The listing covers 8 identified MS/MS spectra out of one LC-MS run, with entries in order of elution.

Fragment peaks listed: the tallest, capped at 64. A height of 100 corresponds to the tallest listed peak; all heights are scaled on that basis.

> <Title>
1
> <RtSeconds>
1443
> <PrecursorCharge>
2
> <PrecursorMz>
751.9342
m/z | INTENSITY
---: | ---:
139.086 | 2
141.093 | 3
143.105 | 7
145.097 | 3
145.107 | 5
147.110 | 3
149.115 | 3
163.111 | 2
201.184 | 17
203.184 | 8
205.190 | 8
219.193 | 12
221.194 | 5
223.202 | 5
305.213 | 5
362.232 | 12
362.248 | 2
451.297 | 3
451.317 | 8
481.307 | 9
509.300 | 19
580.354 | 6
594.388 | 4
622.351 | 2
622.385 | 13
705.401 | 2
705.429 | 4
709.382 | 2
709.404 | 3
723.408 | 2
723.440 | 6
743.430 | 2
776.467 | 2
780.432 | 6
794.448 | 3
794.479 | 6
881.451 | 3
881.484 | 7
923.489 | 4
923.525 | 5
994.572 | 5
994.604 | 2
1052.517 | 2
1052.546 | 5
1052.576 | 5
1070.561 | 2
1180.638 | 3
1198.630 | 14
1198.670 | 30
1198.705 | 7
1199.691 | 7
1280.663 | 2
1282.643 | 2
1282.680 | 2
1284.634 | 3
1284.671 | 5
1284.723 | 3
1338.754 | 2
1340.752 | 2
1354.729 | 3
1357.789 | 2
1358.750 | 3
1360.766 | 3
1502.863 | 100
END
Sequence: [+304.2054]-GFLTAEEK[+304.2054], 99%
Peak identities: 305.213 = whole tag | 362.232 = b1 | 451.317 = y1 | 481.307 = a2 | 509.300 = b2 | 580.354 = y2 | 594.388 = a3 | 622.385 = b3 | 705.429 = b4-H2O | 709.404 = y3 | 723.440 = b4 | 743.430 = prec-NH3(2+) | 776.467 = b5-H2O | 780.432 = y4 | 794.479 = b5 | 881.484 = y5 | 923.525 = b6 | 994.572 = y6 | 1052.546 = b7 | 1502.863 = prec

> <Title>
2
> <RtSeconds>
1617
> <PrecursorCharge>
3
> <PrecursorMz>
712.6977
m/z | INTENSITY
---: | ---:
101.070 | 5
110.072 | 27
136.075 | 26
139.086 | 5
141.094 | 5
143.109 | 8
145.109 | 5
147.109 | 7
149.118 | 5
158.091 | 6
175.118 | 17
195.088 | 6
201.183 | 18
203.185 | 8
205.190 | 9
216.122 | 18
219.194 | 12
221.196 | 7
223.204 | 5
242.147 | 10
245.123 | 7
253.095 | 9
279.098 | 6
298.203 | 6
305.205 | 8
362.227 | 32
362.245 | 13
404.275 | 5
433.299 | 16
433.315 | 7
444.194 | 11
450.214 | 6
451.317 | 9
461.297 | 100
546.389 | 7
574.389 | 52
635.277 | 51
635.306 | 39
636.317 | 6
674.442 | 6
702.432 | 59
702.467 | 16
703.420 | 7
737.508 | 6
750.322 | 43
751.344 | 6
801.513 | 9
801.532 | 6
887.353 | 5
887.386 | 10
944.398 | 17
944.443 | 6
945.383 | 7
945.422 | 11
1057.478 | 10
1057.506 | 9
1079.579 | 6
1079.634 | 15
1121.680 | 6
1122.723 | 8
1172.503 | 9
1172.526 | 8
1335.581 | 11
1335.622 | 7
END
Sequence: [+304.2054]-GVIQVYDLGHDGQGMSR, 99%
Peak identities: 101.070 = immonium Q | 110.072 = immonium H | 136.075 = immonium Y | 158.091 = y1-NH3 | 175.118 = y1 | 195.088 = internal GH | 245.123 = y2-NH3 | 253.095 = internal HD | 279.098 = internal YD | 362.227 = b1 | 433.315 = a2 | 444.194 = y8(2+) | 450.214 = y4 | 461.297 = b2 | 546.389 = a3 | 574.389 = b3 | 702.432 = b4 | 750.322 = y7 | 801.513 = b5 | 887.386 = y8 | 944.398 = y9 | 1057.478 = y10 | 1172.503 = y11 | 1335.581 = y12

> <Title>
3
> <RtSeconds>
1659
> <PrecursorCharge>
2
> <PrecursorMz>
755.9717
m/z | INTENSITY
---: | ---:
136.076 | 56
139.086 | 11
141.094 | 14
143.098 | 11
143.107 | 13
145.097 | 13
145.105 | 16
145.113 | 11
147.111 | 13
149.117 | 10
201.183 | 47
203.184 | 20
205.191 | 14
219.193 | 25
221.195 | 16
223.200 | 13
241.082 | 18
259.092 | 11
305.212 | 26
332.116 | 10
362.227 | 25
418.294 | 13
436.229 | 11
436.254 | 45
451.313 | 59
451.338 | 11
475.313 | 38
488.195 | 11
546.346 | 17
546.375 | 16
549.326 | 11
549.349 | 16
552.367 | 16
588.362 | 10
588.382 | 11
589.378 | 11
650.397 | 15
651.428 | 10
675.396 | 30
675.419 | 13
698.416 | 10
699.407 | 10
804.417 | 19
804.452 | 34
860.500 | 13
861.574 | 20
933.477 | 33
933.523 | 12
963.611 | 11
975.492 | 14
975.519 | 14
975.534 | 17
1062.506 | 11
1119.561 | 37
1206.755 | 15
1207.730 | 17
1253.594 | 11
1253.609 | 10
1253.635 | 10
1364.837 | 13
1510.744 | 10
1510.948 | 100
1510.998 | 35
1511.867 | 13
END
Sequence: [+304.2054]-MITPLVTK[+304.2054], 90%
Peak identities: 305.212 = whole tag | 436.254 = b1 | 451.313 = y1 | 549.326 = b2 | 552.367 = y2 | 650.397 = b3 | 651.428 = y3 | 861.574 = y5 | 1510.948 = prec

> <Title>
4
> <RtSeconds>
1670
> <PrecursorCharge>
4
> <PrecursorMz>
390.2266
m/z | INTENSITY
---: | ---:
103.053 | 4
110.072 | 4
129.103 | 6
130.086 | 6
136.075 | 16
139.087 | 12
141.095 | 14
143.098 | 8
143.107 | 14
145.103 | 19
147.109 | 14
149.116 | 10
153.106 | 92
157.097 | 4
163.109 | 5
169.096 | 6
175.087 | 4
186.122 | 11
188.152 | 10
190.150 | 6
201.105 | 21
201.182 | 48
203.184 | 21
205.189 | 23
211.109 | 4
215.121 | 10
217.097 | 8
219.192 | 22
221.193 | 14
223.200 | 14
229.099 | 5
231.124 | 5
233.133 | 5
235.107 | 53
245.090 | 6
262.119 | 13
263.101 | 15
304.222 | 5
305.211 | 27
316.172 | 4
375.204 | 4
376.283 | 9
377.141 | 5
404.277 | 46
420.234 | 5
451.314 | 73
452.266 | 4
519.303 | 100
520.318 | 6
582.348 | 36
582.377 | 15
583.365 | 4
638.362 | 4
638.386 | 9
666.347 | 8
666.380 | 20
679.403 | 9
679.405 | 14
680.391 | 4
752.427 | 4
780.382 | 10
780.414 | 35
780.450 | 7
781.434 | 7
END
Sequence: [+304.2054]-VDFNVPMK[+304.2054], 99%
Peak identities: 305.211 = whole tag | 376.283 = a1 | 377.141 = internal DFN | 404.277 = b1 | 451.314 = y1 | 519.303 = b2 | 582.348 = y2 | 679.405 = y3 | 780.414 = b4

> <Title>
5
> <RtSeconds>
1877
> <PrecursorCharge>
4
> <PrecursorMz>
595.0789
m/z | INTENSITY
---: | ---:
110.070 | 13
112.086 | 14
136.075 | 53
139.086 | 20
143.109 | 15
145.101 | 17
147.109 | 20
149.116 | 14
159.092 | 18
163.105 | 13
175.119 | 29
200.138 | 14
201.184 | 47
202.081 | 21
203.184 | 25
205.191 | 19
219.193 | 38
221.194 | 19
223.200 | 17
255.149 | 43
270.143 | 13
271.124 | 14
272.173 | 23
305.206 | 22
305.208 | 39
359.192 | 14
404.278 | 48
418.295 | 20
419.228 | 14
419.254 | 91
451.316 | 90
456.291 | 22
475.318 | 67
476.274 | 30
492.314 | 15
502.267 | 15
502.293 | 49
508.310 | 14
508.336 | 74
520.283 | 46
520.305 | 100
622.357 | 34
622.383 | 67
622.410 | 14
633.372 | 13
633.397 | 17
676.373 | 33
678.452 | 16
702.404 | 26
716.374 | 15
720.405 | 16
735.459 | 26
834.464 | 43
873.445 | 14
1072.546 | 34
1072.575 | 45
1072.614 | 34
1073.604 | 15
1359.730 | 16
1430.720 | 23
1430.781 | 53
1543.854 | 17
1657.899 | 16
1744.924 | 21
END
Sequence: [+304.2054]-NTLSNIAMRPGLEGYALPR, 99%
Peak identities: 112.086 = immonium R-NH3 | 136.075 = immonium Y | 175.119 = y1 | 255.149 = y2-NH3 | 272.173 = y2 | 419.254 = b1 | 456.291 = y4 | 492.314 = a2 | 502.293 = b2-H2O | 520.305 = b2 | 633.397 = b3 | 676.373 = y6 | 702.404 = b4-H2O | 834.464 = b5 | 1072.575 = y10 | 1359.730 = y12 | 1430.781 = y13 | 1543.854 = y14 | 1657.899 = y15 | 1744.924 = y16

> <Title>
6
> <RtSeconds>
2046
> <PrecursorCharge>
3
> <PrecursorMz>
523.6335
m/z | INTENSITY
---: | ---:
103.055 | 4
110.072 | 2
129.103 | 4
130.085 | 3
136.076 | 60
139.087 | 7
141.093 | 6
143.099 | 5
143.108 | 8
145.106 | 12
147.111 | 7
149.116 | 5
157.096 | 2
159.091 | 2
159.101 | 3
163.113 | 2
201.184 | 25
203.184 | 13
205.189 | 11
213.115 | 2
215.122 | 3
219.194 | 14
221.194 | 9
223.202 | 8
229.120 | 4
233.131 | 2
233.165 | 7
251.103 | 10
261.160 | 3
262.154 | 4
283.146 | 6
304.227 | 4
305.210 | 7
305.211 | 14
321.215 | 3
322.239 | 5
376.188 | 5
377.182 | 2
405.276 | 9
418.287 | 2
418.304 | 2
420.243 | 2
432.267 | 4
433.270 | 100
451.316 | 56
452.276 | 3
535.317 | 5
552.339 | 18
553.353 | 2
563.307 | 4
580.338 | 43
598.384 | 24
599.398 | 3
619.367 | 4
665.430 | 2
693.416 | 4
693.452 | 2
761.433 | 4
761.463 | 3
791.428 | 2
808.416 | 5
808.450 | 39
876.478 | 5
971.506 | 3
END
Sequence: [+304.2054]-QFLDYFK[+304.2054], 99%
Peak identities: 136.076 = immonium Y | 233.165 = internal FL-CO | 261.160 = internal FL | 305.211 = whole tag | 376.188 = internal FLD | 405.276 = a1 | 433.270 = b1 | 451.316 = y1 | 552.339 = a2 | 563.307 = b2-NH3 | 580.338 = b2 | 598.384 = y2 | 665.430 = a3 | 693.416 = b3 | 791.428 = b4-NH3 | 808.450 = b4 | 876.478 = y4 | 971.506 = b5

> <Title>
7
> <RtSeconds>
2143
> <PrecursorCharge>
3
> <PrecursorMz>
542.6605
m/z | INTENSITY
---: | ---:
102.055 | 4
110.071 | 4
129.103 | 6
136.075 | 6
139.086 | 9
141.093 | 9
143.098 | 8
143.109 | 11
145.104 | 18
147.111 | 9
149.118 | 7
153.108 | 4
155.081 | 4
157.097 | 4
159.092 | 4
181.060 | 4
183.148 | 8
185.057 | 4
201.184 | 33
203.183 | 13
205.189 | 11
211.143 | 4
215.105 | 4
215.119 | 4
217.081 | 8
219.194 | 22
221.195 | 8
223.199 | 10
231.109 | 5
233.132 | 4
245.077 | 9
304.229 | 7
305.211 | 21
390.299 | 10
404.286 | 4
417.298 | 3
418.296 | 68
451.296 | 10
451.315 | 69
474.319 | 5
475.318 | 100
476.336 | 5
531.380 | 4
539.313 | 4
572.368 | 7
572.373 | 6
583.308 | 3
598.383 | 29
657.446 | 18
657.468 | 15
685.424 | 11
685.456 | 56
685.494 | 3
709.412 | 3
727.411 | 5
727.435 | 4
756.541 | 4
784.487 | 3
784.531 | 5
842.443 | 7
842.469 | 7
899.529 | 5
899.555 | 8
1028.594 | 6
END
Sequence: [+304.2054]-LGPLVDEFK[+304.2054], 99%
Peak identities: 102.055 = immonium E | 155.081 = internal GP | 183.148 = internal PL-CO | 211.143 = internal PL | 215.105 = internal VD | 217.081 = internal DE-CO | 245.077 = internal DE | 305.211 = whole tag | 390.299 = a1 | 418.296 = b1 | 451.315 = y1 | 475.318 = b2 | 572.373 = b3 | 598.383 = y2 | 685.456 = b4 | 709.412 = y3-H2O | 727.435 = y3 | 784.531 = b5 | 842.443 = y4 | 899.555 = b6 | 1028.594 = b7

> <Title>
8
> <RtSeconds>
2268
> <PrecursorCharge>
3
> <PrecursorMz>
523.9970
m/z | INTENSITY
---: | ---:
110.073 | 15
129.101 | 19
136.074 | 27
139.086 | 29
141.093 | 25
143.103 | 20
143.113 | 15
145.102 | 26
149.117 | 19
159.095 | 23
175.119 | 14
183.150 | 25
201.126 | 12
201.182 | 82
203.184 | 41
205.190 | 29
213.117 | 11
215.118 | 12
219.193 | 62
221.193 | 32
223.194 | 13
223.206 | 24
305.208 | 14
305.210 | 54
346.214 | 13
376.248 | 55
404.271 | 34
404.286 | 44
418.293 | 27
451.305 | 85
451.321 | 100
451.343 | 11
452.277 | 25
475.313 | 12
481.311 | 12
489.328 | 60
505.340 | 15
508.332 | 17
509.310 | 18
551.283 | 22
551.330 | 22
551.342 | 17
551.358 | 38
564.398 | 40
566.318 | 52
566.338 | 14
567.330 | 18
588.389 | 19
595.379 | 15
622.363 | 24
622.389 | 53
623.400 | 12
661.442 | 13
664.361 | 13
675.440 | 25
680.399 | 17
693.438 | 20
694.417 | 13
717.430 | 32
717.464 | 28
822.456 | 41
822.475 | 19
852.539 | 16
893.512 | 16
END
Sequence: [+304.2054]-VFAAEALLK[+304.2054], 99%
Peak identities: 404.286 = b1 | 451.321 = y1 | 551.342 = b2 | 564.398 = y2 | 622.389 = b3 | 693.438 = b4 | 822.475 = b5 | 893.512 = b6

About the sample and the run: The sample was sourced from Felis catus. Proteins were digested with trypsin. Measurements were performed with TripleTOF 5600 as the instrument.